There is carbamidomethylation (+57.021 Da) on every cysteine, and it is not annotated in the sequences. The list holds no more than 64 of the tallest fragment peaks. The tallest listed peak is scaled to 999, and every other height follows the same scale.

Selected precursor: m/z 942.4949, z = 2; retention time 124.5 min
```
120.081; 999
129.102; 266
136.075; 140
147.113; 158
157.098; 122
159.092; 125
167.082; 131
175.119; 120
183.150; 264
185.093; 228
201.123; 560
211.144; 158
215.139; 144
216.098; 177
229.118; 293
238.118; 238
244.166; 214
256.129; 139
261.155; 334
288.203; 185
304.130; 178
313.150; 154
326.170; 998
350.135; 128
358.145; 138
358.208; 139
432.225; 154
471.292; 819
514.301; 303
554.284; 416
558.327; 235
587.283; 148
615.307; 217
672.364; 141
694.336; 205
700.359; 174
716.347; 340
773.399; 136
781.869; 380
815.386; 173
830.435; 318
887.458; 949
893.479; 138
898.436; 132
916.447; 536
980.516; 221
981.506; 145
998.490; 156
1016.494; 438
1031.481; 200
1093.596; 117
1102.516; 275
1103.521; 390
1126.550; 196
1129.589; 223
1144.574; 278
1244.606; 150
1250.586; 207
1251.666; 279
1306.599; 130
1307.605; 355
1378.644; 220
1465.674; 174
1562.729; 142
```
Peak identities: 120.081 = imm(F) | 175.119 = y1 | 288.203 = y2 | 350.135 = b3 | 514.301 = y4 | 615.307 = b6-H2O | 893.479 = y7 | 980.516 = y8 | 1093.596 = y9 | 1251.666 = y11
Peptide: FSDLGLSALSHIEPEIR [secure]
Precursor mass error: -1.9 ppm | Share of listed intensity explained: 16% | Backbone bonds with an ion: 8 of 16 | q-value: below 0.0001 | Protein: KY-like immunoglobulin-like domain-containing protein (DPMN_098605, A0A9D4LCH7) | Residues whose order the peaks leave open: F1-D3, L4-L6, S7-A8, H11-E13, P14-E15

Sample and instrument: Sample organism: Dreissena rostriformis bugensis. Conditions of this sample: material: digestive gland. Digestion of the proteins employed trypsin. Which instrument? Q Exactive HF-X.